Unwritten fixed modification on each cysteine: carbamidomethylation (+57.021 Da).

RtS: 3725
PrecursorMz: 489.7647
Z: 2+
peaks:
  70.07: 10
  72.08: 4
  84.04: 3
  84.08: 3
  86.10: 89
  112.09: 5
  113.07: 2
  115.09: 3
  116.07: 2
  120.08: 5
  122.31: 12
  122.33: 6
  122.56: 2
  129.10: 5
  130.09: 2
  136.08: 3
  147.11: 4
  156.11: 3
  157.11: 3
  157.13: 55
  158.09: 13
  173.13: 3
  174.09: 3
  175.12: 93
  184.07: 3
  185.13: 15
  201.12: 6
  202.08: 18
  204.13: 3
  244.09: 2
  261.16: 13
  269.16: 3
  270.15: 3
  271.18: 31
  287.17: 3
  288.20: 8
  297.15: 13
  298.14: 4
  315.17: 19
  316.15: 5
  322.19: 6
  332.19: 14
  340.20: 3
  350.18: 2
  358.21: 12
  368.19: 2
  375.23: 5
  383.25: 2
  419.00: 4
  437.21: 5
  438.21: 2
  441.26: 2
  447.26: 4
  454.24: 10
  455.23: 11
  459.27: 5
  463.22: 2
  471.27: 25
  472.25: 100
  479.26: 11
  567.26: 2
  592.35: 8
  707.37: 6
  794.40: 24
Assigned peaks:
y(1)	147.11
y(2)	204.13
y(3)	261.16
y(4)	332.19
y(5)	479.26
y(6)	592.35
y(7)	707.37
y(8)	794.40
b(2)	185.13
y(1)-18	129.10
y(1)-17	130.09
y(4)-17	315.17
a(2)	157.13
internal SDLF	463.22
immonium K-17	84.08
immonium L/I	86.10
immonium F	120.08
Rank 1: ALSDLFAGGK
P(correct): 0.99
Alternatives: n/a
Modifications: none | Chemical formula: C44H71N11O14 | Monoisotopic mass: 977.5182 Da | Precursor error: -3.4 ppm | Protein match: Galactokinase (galK, D8DYQ9) | Organism: Segatella baroniae

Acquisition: Derived from Segatella baroniae B14. Protein extraction, SDS-PAGE, in-gel tryptic digest, STAGE tips; nano-LC (C18, 110 min gradient) on Q Exactive HF-X, label-free quantification with MaxQuant. Experimental condition: strain: B14; material: cells; medium: M2-B. Digest: trypsin. For these spectra the fragmentation method was HCD.